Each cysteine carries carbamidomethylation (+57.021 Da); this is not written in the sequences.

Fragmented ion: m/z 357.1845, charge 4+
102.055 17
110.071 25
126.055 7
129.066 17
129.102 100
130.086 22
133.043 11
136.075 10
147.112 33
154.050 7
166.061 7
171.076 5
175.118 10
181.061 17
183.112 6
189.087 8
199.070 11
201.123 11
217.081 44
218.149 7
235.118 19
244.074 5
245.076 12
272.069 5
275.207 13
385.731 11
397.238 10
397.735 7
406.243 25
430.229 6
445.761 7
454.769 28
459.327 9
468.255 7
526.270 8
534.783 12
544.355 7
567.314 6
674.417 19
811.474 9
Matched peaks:
ion	m/z
y1 +K	147.112
y2 +K	275.207
y4 +AL	459.327
y6 +SQ	674.417
y7 +H	811.474
y7^2+	406.243
y8^2+ +P	454.769
y9^2+ +C	534.783
y1-18	129.102
y1-17	130.086
y7-18^2+	397.238
y8-18^2+	445.761
y9-17^2+	526.270
a2	201.123
immonium E	102.055
immonium H	110.071
immonium C(cam)	133.043
First choice: LDECPHSQALKK
Confidence: very high, 99%
Modifications: only the fixed ones
Elemental formula: C60H100N18O20S
Error: +0.5 ppm
Explained intensity: 60%
Bonds covered: 7 of 11
Organism: Homo sapiens
Observed mass: 1424.709 Da
Stretches of unproven order: L1-E3, S7-Q8, A9-L10

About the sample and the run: Taxonomy: Homo sapiens. Recorded for this sample: material: lung tissue; clinical group: adjacent non-malignant lung tissue; method: nanoLC-MS/MS, Q Exactive Plus, data-dependent, label-free. For these spectra the fragmentation method was HCD.